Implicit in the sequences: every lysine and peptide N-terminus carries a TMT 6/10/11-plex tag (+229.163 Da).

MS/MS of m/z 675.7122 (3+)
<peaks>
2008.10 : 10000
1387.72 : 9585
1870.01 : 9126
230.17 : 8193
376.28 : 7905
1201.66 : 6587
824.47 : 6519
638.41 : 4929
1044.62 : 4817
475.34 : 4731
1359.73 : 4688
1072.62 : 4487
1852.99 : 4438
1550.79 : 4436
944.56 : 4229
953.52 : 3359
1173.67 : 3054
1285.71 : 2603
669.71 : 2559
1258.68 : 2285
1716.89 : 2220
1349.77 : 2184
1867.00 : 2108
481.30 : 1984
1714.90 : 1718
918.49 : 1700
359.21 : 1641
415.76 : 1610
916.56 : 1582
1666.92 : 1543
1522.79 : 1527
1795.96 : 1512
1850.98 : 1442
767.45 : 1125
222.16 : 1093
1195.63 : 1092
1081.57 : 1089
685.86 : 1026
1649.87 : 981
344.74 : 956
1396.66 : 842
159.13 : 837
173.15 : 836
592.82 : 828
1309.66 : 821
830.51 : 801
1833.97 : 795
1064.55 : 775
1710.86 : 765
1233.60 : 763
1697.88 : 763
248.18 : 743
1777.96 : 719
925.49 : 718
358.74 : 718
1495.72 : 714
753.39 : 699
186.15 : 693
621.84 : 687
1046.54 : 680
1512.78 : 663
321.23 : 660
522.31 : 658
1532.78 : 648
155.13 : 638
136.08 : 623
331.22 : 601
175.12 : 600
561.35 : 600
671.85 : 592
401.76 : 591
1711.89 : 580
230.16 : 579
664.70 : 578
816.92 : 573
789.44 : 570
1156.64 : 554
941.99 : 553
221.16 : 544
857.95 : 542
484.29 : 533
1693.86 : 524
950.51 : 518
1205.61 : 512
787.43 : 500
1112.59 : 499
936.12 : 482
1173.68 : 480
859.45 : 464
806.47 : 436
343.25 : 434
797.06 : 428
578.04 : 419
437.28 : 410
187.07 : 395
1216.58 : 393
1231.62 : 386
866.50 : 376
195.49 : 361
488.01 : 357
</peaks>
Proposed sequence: EKNNQEGEYVK
Confidence: almost certain
Close rivals: none
Mods: only the fixed ones
Chemical formula: C80[13C]12H148N19[15N]3O28
Monoisotopic mass: 2024.1147 Da
Explained intensity: 57%
Backbone bonds with an ion: 10 of 10
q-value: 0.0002
Protein: Echinoderm microtubule-associated protein-like 4 (EML4, A0A8C0TUU9)
Location: 243-253
Protein's organism: Canis lupus
Order not fixed by the main ion series: none
Peaks accounted for: {"y1": 376.28, "y2": 475.34, "y3": 638.41, "y4": 767.45, "y5": 824.47, "y6": 953.52, "y7": 1081.57, "y9": 1309.66, "y10": 1666.92, "b1": 359.21, "b2++": 358.74, "b3": 830.51, "b3++": 415.76, "b4": 944.56, "b5": 1072.62, "b6": 1201.66, "b7": 1258.68, "b8": 1387.72, "b9": 1550.79, "y7-NH3": 1064.55, "b6-NH3++": 592.82, "b8-NH3++": 685.86, "b9-H2O": 1532.78, "b10-NH3++": 816.92, "a1": 331.22, "a4": 916.56, "a5": 1044.62, "a6": 1173.67, "a8": 1359.73, "a9": 1522.79, "precursor-H2O+++": 669.71, "int. EG": 187.07, "immonium Y": 136.08, "intact tag": 230.17}

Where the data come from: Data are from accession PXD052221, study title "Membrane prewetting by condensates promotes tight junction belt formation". Taxon: Canis lupus familiaris. Experimental condition: strain: MDCK-II. Enzyme used for proteolysis: trypsin. MS/MS acquired on Orbitrap Fusion Lumos.